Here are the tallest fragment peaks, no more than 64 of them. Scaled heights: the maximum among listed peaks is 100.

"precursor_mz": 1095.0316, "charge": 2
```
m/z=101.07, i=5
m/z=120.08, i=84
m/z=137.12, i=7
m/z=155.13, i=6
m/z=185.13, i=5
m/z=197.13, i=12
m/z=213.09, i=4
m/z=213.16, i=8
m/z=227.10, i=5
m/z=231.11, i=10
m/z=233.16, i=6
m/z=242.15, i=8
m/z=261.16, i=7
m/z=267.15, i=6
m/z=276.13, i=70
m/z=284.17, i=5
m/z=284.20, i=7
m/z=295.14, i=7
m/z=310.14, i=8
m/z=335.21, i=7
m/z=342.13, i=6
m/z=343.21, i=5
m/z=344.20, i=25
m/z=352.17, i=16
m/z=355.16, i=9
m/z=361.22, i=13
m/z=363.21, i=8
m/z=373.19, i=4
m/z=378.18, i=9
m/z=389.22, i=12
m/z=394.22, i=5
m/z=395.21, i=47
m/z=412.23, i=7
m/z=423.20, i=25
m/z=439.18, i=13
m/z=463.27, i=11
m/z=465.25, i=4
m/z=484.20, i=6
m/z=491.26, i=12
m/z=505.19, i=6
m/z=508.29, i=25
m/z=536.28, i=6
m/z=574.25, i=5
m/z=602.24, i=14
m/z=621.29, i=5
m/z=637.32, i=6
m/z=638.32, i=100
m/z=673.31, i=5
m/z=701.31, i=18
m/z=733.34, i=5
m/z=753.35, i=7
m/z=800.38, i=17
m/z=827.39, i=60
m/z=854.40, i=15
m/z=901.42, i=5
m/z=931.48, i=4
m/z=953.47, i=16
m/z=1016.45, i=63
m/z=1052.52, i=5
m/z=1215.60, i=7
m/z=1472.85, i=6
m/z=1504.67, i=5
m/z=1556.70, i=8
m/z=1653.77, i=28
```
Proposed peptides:
1. AGFFLPPDEYVVTDPEQEK(+8.01) (near certain, 99%)
PTMs: a heavy SILAC label on K19
Molecular formula: C95[13C]6H145N19[15N]2O33
Error: +1.4 ppm
Explained intensity: 69%
Backbone bonds with an ion: 13 of 18
Protein's organism: Homo sapiens
Order taken from the database: A1-F3, P7-E9, P15-E16
Marked peaks: a2 at 101.07; F immonium at 120.08; y1-H2O at 137.12; y1 at 155.13; PD internal at 213.09; PE internal at 227.10; FL-CO internal at 233.16; FL internal at 261.16; FF-CO internal at 267.15; b3 at 276.13; y2 at 284.17; FF internal at 295.14; PPD internal at 310.14; PDE internal at 342.13; GFF internal at 352.17; PEQ internal at 355.16; y3-H2O at 394.22; y3-NH3 at 395.21; y3 at 412.23; b4 at 423.20; PPDE internal at 439.18; GFFL internal at 465.25; PEQE internal at 484.20; PDEY internal at 505.19; a5 at 508.29; b5 at 536.28; y5-NH3 at 621.29; y5 at 638.32; PPDEYV internal at 701.31; y6 at 753.35; y14^2 at 827.39; y7 at 854.40; y8 at 953.47; y9 at 1052.52; y10 at 1215.60; y13 at 1556.70; y14 at 1653.77

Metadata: Derived from Homo sapiens. Sample details: strain: HEK293T; material: nuclear extract pull-down; extract: mononucleosome pull-down, in-gel digest; bait: H2AK119ub1 mononucleosome and unmodified H2A mononucleosome mixed. Protease for the digest: trypsin. Fragmentation was carried out by HCD, with Q Exactive as the instrument.